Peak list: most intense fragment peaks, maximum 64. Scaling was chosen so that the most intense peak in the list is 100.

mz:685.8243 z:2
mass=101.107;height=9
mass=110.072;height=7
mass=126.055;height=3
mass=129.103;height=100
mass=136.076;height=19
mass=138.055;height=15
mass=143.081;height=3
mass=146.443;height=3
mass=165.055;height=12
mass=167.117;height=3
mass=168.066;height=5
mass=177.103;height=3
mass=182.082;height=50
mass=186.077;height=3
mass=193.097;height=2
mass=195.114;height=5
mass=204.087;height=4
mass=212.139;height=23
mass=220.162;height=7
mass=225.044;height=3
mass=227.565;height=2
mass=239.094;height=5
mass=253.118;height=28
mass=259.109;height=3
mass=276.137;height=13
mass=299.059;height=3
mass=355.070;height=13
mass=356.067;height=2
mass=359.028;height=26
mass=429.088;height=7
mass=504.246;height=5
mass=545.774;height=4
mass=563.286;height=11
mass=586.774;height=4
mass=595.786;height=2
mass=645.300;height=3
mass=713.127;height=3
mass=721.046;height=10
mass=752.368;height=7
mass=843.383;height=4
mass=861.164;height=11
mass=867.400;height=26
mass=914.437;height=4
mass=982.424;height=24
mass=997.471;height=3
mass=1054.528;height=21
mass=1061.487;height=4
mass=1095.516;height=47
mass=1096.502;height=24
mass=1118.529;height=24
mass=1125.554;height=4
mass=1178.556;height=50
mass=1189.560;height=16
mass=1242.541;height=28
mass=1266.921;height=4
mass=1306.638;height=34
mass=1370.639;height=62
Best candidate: KM(ox)LDDRGNTAAY
Estimated confidence: 99%
PTMs: oxidation on M2; Precursor error: +3.2 ppm; Stretches of unproven order: R6-A10
Explained peaks: a1 at 101.107, imm. Y at 136.076, y1 at 182.082, b2-CH4SO at 212.139, y2 at 253.118, b2-NH3 at 259.109, b2 at 276.137, b4 at 504.246, b11-NH3(2+) at 586.774, y7 at 752.368, y8 at 867.400, y9 at 982.424, b10-CH4SO at 1054.528, y10 at 1095.516, b10 at 1118.529, b11 at 1189.560, y11 at 1242.541, prec at 1370.639

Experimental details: The specimen is from Homo sapiens. Recorded for this sample: extract: MHC class I immunoprecipitated peptides. Enzyme field: none; sample not digested. Acquired on orbitrap.